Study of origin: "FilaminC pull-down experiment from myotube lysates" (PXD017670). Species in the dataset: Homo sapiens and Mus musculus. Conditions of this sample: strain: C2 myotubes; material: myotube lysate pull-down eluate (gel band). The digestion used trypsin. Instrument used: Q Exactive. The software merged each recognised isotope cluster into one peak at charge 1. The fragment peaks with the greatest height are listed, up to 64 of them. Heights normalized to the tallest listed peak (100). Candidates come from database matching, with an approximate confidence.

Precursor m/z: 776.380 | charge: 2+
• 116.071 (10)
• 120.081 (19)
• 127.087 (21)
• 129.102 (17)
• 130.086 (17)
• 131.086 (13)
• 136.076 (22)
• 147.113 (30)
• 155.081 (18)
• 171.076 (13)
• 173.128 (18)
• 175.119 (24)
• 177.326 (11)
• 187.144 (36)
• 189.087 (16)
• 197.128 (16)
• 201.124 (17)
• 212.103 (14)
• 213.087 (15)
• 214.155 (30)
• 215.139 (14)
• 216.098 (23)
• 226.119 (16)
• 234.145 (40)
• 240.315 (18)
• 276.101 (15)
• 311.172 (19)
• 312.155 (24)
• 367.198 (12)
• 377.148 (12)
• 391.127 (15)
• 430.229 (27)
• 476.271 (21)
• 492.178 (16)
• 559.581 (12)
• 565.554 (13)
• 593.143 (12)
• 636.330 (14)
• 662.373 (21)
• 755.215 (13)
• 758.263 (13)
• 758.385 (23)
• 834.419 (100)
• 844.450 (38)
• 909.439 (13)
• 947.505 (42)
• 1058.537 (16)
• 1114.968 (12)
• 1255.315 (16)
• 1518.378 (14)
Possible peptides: {"ITDM(ox)QLGDSVEISK": "99%"}
Monoisotopic mass: 1550.7498 Da; Cleavages seen: 7 of 13; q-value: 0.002; Protein: Transcriptional repressor NF-X1 (Nfx1, B1AY10); Protein positions: 914-927; Neutral mass: 1550.745 Da; Order not fixed by the main ion series: I1-T2, D3-Q5, G7-D8, S9-V10, E11-I12
Annotation:
• 116.071 (10) ?
• 120.081 (19) ?
• 127.087 (21) ?
• 129.102 (17) y1-H2O
• 130.086 (17) y1-NH3
• 131.086 (13) ?
• 136.076 (22) ?
• 147.113 (30) y1
• 155.081 (18) ?
• 171.076 (13) ?
• 173.128 (18) ?
• 175.119 (24) ?
• 177.326 (11) ?
• 187.144 (36) a2
• 189.087 (16) ?
• 197.128 (16) b2-H2O
• 201.124 (17) ?
• 212.103 (14) ?
• 213.087 (15) ?
• 214.155 (30) ?
• 215.139 (14) b2
• 216.098 (23) ?
• 226.119 (16) ?
• 234.145 (40) y2
• 240.315 (18) ?
• 276.101 (15) ?
• 311.172 (19) ?
• 312.155 (24) b3-H2O
• 367.198 (12) ?
• 377.148 (12) ?
• 391.127 (15) int. DM(ox)Q
• 430.229 (27) ?
• 476.271 (21) y4
• 492.178 (16) int. TDM(ox)Q
• 559.581 (12) ?
• 565.554 (13) ?
• 593.143 (12) ?
• 636.330 (14) ?
• 662.373 (21) y6
• 755.215 (13) ?
• 758.263 (13) ?
• 758.385 (23) ?
• 834.419 (100) y8
• 844.450 (38) ?
• 909.439 (13) ?
• 947.505 (42) y9
• 1058.537 (16) y10-NH3
• 1114.968 (12) ?
• 1255.315 (16) ?
• 1518.378 (14) ?